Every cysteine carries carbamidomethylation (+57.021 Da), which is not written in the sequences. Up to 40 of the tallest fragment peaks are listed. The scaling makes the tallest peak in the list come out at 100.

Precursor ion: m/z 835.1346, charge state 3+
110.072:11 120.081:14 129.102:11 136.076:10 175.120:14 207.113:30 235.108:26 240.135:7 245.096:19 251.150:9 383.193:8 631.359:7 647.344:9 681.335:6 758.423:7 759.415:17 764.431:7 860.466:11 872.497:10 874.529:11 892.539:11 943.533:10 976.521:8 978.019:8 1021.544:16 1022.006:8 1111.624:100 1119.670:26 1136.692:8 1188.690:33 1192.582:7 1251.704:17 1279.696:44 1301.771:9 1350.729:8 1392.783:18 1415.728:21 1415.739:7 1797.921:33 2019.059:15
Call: RVIVHLSSINCLPAALQTALGNR
How sure: 90%
Chemical formula: C108H187N35O31S
Theoretical neutral mass: 2502.3853 Da
Identified fragments: 110.072 = imm(H); 120.081 = b(2)-NH3²⁺; 175.120 = y(1); 240.135 = internal-PAA; 251.150 = internal-HL; 631.359 = y(6); 759.415 = y(7); 872.497 = y(8); 874.529 = b(8)-H2O; 892.539 = b(8); 943.533 = y(9); 1111.624 = y(11); 1119.670 = b(10); 1251.704 = a(11); 1279.696 = b(11); 1392.783 = b(12); 2019.059 = y(19)-NH3

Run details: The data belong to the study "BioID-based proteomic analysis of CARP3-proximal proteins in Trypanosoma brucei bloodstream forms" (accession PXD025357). The analysed material came from Trypanosoma brucei. Experimental condition: material: cells; time: bloodstream form. The protease used was trypsin. The instrument in this experiment was Q Exactive. The peak lists were processed by MaxQuant, which moves fragments of known charge to their 1+ m/z.